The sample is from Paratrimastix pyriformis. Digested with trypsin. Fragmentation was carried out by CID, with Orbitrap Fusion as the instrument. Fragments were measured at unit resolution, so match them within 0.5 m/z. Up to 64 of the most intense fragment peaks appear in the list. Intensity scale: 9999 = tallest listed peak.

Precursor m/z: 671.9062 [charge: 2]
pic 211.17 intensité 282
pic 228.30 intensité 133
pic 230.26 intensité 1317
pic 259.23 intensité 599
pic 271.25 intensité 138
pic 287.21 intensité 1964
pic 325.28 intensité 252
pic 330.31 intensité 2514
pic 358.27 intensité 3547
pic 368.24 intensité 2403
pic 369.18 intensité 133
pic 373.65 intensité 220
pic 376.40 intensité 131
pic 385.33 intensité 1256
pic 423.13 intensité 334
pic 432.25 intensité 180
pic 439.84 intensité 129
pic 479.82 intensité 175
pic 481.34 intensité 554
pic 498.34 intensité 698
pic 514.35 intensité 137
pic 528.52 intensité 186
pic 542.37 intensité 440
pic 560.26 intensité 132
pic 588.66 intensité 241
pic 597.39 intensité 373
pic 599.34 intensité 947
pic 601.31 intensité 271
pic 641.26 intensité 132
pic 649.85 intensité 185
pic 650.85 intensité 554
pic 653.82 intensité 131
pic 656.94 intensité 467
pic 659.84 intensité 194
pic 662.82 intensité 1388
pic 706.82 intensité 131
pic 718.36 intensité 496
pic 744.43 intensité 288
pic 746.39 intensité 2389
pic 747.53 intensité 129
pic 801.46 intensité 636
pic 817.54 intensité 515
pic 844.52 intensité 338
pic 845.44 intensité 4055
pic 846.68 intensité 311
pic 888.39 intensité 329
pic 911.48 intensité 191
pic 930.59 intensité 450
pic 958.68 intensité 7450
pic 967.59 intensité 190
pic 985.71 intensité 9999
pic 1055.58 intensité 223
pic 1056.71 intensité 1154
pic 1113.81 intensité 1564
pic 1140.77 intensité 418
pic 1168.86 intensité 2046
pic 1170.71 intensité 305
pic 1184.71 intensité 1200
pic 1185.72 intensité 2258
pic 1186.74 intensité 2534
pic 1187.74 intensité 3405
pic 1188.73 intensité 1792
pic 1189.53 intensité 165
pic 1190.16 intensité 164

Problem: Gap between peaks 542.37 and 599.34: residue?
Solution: A residue mass of 57.02, that of glycine (G), matches the observed gap of 56.97.

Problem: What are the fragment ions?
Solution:
385.33,y3
498.34,y4
597.39,y5
744.43,y6
801.46,y7
888.39,y8
985.71,y9
1056.71,y10
287.21,b1
358.27,b2
542.37,b4
599.34,b5
746.39,b6
845.44,b7
958.68,b8
1055.58,b9
1168.86,b10
368.24,y3-17
481.34,y4-17
259.23,a1
330.31,a2
718.36,a6
817.54,a7
930.59,a8
1140.77,a10
662.82,precursor-18^2
369.18,y3-17 iso1
747.53,b6 iso1

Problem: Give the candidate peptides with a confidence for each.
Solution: (+229.16)-GAPSGFVLPIR (0.99)

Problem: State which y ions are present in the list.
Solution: y3, y4, y5, y6, y7, y8, y9 and y10.